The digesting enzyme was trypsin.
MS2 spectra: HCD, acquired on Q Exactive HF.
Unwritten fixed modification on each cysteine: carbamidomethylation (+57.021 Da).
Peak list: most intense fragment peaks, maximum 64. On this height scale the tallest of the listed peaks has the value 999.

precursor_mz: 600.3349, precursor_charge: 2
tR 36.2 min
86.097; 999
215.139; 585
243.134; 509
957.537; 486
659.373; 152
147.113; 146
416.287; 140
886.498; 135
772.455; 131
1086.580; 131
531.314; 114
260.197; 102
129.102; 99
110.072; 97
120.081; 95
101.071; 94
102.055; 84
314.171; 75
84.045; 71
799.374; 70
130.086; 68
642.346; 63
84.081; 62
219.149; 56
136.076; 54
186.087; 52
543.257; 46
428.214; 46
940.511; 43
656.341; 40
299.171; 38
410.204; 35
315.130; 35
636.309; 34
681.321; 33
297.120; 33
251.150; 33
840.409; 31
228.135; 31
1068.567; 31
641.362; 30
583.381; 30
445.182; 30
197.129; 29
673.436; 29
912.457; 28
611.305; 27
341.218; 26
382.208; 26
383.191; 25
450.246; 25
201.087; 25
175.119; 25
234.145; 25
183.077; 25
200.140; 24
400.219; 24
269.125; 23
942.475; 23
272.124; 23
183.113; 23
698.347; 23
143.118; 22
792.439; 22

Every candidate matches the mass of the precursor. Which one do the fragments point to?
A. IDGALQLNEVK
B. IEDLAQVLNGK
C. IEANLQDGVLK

C
How many b and y ions match? 2 for A, 4 for B and 12 for C.

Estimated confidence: 99%
What each peak is:
mz,ion
84.045,immonium E-H2O
84.081,immonium K-NH3
86.097,immonium L/I
101.071,immonium Q
102.055,immonium E
129.102,y1-H2O
130.086,y1-NH3
147.113,y1
183.077,EA-H2O internal
186.087,AN internal
200.140,NL-CO internal
201.087,EA internal
215.139,a2
228.135,NL internal
243.134,b2
260.197,y2
272.124,DGV internal
297.120,EAN-H2O internal
299.171,ANL internal
314.171,b3
315.130,EAN internal
400.219,a4
410.204,b4-H2O
416.287,y4
428.214,b4
531.314,y5
641.362,y6-H2O
642.346,y6-NH3
659.373,y6
772.455,y7
886.498,y8
940.511,y9-NH3
957.537,y9
1068.567,y10-H2O
1086.580,y10